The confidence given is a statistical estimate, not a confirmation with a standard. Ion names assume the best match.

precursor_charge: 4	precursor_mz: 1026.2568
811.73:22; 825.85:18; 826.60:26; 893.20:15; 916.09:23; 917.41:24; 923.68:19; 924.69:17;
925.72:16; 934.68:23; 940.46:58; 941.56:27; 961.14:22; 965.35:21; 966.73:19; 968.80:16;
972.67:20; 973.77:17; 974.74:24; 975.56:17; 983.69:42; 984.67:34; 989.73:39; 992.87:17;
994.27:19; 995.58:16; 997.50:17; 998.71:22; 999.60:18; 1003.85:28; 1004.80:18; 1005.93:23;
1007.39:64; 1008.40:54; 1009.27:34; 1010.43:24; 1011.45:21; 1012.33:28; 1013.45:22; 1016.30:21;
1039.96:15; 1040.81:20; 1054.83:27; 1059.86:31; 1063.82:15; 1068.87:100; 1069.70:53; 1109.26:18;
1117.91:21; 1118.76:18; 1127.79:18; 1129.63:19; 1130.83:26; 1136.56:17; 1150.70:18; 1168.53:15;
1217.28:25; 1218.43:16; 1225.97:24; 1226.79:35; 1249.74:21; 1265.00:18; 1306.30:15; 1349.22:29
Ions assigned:
1068.87,y20++
940.46,b9+
983.69,b19++
989.73,y18++
1012.33,b20++
941.56,b9+ M+1
1150.70,b11+
1039.96,y19++
1168.53,y22++
Peptide matches:
1. HSGQTWSGVPIIAANMDTVGTFEM(ox)AQALAGFDILTAVHK isolated at M+1 (possible, 50%)
2. HSGQTWSGVPIIAAN(deam)MDTVGTFEM(ox)AQALAGFDILTAVHK (unlikely, 5%)
A deamidated peptide is hard to tell from a heavier isotope of the unmodified one.
Observed mass: 4100.998 Da (M+1 peak)

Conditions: Enzyme: trypsin. The spectra were recorded on LTQ Orbitrap Velos. The fragment scans are low resolution (about ±0.5 m/z).